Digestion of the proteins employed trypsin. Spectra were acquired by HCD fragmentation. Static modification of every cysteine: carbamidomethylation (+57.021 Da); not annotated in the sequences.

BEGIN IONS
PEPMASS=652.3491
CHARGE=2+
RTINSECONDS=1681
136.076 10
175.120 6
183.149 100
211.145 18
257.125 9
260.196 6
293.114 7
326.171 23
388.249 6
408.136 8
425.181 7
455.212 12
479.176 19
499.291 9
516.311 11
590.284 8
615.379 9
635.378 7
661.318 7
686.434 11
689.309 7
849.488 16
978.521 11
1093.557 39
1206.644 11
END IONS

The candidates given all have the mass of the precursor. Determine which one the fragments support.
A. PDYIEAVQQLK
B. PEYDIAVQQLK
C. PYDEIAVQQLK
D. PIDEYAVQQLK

Best fit: D
b and y ions that find a matching peak: 6 for A, 6 for B, 6 for C and 12 for D.

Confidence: very strong
Interpreted peaks:
260.196: y2
388.249: y3
516.311: y4
615.379: y5
849.488: y7
978.521: y8
1093.557: y9
1206.644: y10
211.145: b2
326.171: b3
455.212: b4
689.309: b6
499.291: y4-NH3
183.149: a2
661.318: a6
257.125: int(QQ)
293.114: int(EY)
408.136: int(DEY)
479.176: int(DEYA)
136.076: immonium Y